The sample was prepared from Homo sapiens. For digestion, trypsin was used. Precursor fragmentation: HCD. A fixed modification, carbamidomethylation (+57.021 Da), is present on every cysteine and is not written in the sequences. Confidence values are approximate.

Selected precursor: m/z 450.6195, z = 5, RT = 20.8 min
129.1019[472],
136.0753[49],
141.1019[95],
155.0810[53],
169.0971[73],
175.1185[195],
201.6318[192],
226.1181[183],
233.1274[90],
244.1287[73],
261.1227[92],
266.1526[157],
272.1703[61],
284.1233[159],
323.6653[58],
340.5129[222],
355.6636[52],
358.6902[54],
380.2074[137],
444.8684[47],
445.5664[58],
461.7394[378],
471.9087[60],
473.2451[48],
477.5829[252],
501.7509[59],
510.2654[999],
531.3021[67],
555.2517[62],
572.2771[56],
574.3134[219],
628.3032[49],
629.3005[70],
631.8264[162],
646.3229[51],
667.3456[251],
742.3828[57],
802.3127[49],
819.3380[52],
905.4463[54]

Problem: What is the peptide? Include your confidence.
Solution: (+43.01)-KREDCSPADKPYIDEARR
Confidence: very high

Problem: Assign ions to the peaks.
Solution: 136.0753 is Imm-Y, 141.1019 is int(PA-28), 169.0971 is int(PA), 175.1185 is y1, 201.6318 is y3(2+), 233.1274 is int(PY-28), 244.1287 is int(DK), 261.1227 is int(PY), 266.1526 is y4(2+), 284.1233 is int(PAD), 323.6653 is y5(2+), 340.5129 is y8(3+), 380.2074 is y6(2+), 461.7394 is y7(2+), 477.5829 is y12(3+), 501.7509 is y8-17(2+), 510.2654 is y8(2+), 531.3021 is y4, 555.2517 is b4-17, 572.2771 is b4, 574.3134 is y9(2+), 629.3005 is y5-17, 631.8264 is y10(2+), 646.3229 is y5, 667.3456 is y11(2+), 742.3828 is y6-17, 802.3127 is b6-17, 819.3380 is b6, 905.4463 is y7-17

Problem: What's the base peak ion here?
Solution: The peak at m/z 510.2654 is assigned to y8(2+), which represents the last 8 residues (PYIDEARR), charge 2+.

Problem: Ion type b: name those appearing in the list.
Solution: b4 and b6.

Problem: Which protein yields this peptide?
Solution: Carboxymethylenebutenolidase homolog (CMBL, Q96DG6), residues 218 to 235.